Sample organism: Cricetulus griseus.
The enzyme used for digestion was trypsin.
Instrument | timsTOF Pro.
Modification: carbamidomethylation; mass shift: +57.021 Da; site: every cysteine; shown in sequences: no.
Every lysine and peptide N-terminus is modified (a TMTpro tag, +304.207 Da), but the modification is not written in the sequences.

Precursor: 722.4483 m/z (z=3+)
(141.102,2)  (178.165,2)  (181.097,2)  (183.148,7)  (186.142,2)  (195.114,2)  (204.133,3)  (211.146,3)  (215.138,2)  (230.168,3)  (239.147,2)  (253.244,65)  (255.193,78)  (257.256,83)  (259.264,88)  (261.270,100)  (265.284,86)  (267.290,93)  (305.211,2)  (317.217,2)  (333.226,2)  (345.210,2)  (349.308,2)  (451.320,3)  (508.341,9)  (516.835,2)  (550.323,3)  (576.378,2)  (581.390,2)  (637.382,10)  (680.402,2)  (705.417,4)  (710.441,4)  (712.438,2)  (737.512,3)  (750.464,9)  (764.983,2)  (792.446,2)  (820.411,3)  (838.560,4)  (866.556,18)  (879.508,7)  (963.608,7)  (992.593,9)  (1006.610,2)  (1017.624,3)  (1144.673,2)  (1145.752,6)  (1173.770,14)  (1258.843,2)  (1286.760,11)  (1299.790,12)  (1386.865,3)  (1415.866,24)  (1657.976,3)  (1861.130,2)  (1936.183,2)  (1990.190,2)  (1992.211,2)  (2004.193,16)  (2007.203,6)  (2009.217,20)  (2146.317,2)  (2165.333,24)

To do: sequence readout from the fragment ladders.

Since the precursor at m/z 722.4483 has charge 3+, its neutral mass is 2164.323 Da.

y series, C-terminal residue first, counted from water plus a proton (19.018):
y1 451.320: +432.302 = K(+304.21)
y2 508.341: +57.021 = G
y3 637.382: +129.041 = E
y4 750.464: +113.082 = L/I
y5 879.508: +129.044 = E
y6 992.593: +113.085 = L/I
y ion 1299.790: +307.197 = unidentified residues
Going from the last y ion to the whole peptide (MH+): 865.54 = possibly E + K(+304.21), after taking off the terminal +304.21

The b ladder begins at 1.007 (a proton) and is read from the N-terminus:
b1 737.512: +736.505 = K(+304.21) with the terminal +304.21
b2 866.556: +129.044 = E
b3 963.608: +97.052 = P
b ion 1415.866: +452.258 = unidentified residues
b ion 1657.976: +242.110 = possibly E + L/I, or N + Q
The last b ion falls 489.34 short of MH+ minus water, which corresponds to unidentified residues

Given the precursor mass, the b ion at 963.608 and the y ion at 992.593 break bonds that are 210.14 apart: possibly L/I + P

Partial sequence: KEP[210.14 Da]LELEGK. L is written for L/I.

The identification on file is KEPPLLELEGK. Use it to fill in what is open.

PL accounts for the 210.14 gap (calc. 210.137).
The peptide's calculated mass is 2164.329 Da.

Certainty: 99%
Matched peaks: intact tag at 305.211, y1 at 451.320, y2 at 508.341, y3 at 637.382, b1 at 737.512, y4 at 750.464, b8 2+ at 764.983, a2 at 838.560, b2 at 866.556, y5 at 879.508, b3 at 963.608, y6 at 992.593, y9 at 1299.790, b7 at 1415.866, b9 at 1657.976, parent at 2165.333